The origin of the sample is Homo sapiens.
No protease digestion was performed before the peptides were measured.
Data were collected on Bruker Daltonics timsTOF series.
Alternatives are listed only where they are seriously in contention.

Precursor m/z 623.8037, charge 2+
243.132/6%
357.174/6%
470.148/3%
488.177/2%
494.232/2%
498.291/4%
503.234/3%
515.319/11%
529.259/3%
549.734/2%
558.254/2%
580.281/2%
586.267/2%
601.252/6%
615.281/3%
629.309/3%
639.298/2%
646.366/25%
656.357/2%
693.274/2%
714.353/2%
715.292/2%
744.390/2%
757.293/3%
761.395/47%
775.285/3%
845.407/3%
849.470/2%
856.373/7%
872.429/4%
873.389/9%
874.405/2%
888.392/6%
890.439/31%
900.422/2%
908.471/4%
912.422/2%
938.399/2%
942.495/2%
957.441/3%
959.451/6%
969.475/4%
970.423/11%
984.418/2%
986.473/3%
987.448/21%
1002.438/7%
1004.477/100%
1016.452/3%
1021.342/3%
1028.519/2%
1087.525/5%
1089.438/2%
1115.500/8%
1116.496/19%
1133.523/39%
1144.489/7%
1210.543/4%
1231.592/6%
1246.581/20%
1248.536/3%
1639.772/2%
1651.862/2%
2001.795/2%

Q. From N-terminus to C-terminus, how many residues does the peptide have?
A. It has 10 residues.

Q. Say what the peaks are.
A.
1004.477 → y8+
761.395 → y6+
1133.523 → y9+
890.439 → y7+
646.366 → y5+
987.448 → b8+
1116.496 → y9-NH3+
515.319 → y4+
970.423 → b8-NH3+
873.389 → y7-NH3+
1115.500 → b9+
959.451 → a8+
601.252 → b5+
357.174 → b3+
888.392 → b7+
243.132 → b2+
1087.525 → a9+
872.429 → y7-H2O+
498.291 → y4-NH3+
615.281 → precursor-NH3++
986.473 → y8-H2O+
549.734 → b9-NH3++
558.254 → b9++
494.232 → b8++
874.405 → y7-NH3+ iso1

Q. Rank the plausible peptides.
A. {"IENEDMRVQL": 0.99}

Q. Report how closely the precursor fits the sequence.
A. From the calculated m/z, 623.8084, an error of -7.6 ppm follows.

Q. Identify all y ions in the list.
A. y4, y5, y6, y7, y8 and y9.

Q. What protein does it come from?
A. Protein diaphanous homolog 1 (DIAPH1, O60610), residues 353 to 362.

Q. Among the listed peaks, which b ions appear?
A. b2, b3, b5, b7, b8 and b9.